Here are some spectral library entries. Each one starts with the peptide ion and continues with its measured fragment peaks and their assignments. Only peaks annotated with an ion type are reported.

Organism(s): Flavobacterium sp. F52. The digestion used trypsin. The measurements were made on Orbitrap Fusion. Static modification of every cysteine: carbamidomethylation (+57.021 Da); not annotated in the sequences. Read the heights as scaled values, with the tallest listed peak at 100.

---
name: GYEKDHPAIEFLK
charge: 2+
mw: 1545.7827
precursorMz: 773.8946
mass: [260.197,407.263,461.237,536.306,561.761,570.767,575.242,593.255,599.332,599.839,644.297,649.383,663.852,700.843,701.344,702.319,720.422,730.312,745.387,764.890,817.479,954.543,1011.487,1069.571]
i: [17,17,9,34,8,41,23,54,14,18,23,9,60,29,34,41,9,100,13,57,86,19,12,16]
ion: ["y2","y3","int AIEF","y4","b10-H2O 2+","b10 2+","b5-H2O","b5","y10 2+","y10 2+ isotope","b11 2+","y5","y11 2+","b12 2+","b12 2+ isotope","a6","y6","b6","y12 2+","precursor-H2O 2+","y7","y8","b9","y9"]
Assignment confidence: 0.99

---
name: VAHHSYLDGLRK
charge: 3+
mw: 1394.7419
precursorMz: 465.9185
mass: [308.171,348.167,409.218,416.295,417.236,433.190,445.229,456.286,460.249,473.318,476.262,525.215,532.258,535.791,536.287,544.794,570.334,571.319,588.343,604.317,613.322,613.823,640.335,648.843,667.326,677.313,683.414,695.323,701.427,864.490,951.520,1088.588]
i: [7,5,26,7,4,4,11,5,14,54,4,9,18,6,9,42,8,7,100,12,23,33,6,37,7,15,5,24,42,14,26,7]
ion: ["b3","b6 2+","y10 3+","y3","a4","int AHHS","b4","y4-NH3","precursor-NH3 3+","y4","y8 2+","int HHSY","b5","y9-H2O 2+","y9-NH3 2+","y9 2+","y5-H2O","y5-NH3","y5","y10-H2O 2+","y10 2+","y10 2+ isotope","y11-NH3 2+","y11 2+","a6","b6-H2O","y6-H2O","b6","y6","y7","y8","y9"]
Assignment confidence: 0.99

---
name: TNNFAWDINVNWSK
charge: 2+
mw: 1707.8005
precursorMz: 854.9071
mass: [313.113,330.140,333.155,420.222,449.212,460.180,477.209,519.238,520.249,530.232,531.216,534.264,548.239,633.337,717.310,729.374,747.377,860.463,975.488,1161.568,1232.608]
i: [28,70,16,38,43,17,57,19,24,21,70,82,45,45,31,15,94,52,90,100,40]
ion: ["b3-NH3","b3","int NFA","y3","a4","b4-NH3","b4","int NFAW","a5","b5-H2O","b5-NH3","y4","b5","y5","b6-NH3","y6-H2O","y6","y7","y8","y9","y10"]
Assignment confidence: 0.99

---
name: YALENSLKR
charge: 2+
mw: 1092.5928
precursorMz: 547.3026
mass: [235.110,348.191,373.709,416.300,430.252,465.771,503.330,617.372,728.404,729.390,746.413,842.464,859.498,913.509,930.534]
i: [7,9,8,6,24,28,7,86,7,10,100,7,100,6,36]
ion: ["b2","b3","y6 2+","y3","y7 2+","y8 2+","y4","y5","y6-H2O","y6-NH3","y6","y7-NH3","y7","y8-NH3","y8"]
Assignment confidence: 0.99